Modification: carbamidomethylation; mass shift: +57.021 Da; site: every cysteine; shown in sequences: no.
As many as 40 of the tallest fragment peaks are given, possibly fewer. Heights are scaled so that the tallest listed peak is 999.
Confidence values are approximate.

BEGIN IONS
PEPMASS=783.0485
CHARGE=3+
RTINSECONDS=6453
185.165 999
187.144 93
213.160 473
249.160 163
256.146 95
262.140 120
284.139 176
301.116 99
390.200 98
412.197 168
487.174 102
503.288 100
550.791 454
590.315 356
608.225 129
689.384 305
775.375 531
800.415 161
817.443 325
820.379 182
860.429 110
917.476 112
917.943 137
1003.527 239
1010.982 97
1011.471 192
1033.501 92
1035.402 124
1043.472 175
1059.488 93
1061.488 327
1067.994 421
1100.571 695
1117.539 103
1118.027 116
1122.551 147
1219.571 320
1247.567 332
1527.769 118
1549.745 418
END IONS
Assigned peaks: 262.140 (y2), 390.200 (y3), 503.288 (y4), 590.315 (y5), 689.384 (y6), 817.443 (y7), 1003.527 (y8), 1100.571 (y9), 550.791 (y9^2), 1527.769 (y13), 917.943 (y16^2), 1010.982 (y18^2), 1067.994 (y19^2), 1117.539 (y20^2), 213.160 (b2), 820.379 (b8), 1061.488 (b11), 1247.567 (b12), 800.415 (y7-17), 1059.488 (y19-17^2), 1043.472 (b11-18), 185.165 (a2), 1033.501 (a11), 1219.571 (a12), 256.146 (WP-28 internal), 284.139 (WP internal), 301.116 (NGE internal), 412.197 (PWQ internal)
Assignment: IVNGEDAVPGSWPWQVSLQDK + a sodium ion in place of a proton (+21.982 Da) (site open) (90%)
Neutral mass: 2346.124 Da

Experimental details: Proteins were proteolysed with trypsin.